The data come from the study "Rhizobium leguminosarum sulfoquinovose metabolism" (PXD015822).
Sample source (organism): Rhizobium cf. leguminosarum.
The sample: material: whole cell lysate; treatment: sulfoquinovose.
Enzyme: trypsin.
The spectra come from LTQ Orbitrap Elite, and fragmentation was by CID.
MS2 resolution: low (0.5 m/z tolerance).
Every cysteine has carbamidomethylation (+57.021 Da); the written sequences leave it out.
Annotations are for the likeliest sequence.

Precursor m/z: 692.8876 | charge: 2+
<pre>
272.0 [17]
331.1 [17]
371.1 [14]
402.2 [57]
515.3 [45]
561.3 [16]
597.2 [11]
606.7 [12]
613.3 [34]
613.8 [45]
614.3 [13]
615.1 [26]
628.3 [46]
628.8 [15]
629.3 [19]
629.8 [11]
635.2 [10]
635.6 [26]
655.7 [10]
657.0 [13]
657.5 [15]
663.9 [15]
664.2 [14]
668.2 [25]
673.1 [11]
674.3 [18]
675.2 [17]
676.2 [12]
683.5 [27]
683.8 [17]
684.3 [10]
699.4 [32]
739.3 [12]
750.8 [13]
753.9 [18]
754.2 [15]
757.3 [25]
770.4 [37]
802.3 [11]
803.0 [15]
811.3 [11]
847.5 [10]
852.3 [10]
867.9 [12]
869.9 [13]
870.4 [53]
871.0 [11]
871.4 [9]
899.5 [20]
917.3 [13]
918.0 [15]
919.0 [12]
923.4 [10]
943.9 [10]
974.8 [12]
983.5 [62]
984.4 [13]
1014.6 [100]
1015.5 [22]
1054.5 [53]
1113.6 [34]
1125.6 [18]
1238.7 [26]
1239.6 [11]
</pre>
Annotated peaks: 331.1 y3 +ALK; 402.2 y4 +A; 515.3 y5 +I; 628.3 y6 +L; 699.4 y7 +A; 770.4 y8 +A; 899.5 y9 +E; 1014.6 y10 +D; 1113.6 y11 +V; 272.0 b3 +GDV; 371.1 b4 +V; 615.1 b6 +DE; 757.3 b8 +AA; 870.4 b9 +L; 983.5 b10 +I; 1054.5 b11 +A; 1125.6 b12 +A; 1238.7 b13 +L; 597.2 b6-H2O; 668.2 b7-H2O; 739.3 b8-H2O; 852.3 b9-H2O; 683.8 precursor-H2O++; 984.4 b10 isotope; 1015.5 y10 isotope; 1239.6 b13 isotope
Candidate peptides:
* GDVVDEAALIAALK: 0.99
Modifications: none
Molecular formula: C61H105N15O21
Calculated monoisotopic mass: 1383.7609 Da
Explained intensity: 58%
Bonds covered: 11 of 13
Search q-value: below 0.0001
Residues the ladder does not order: G1-V3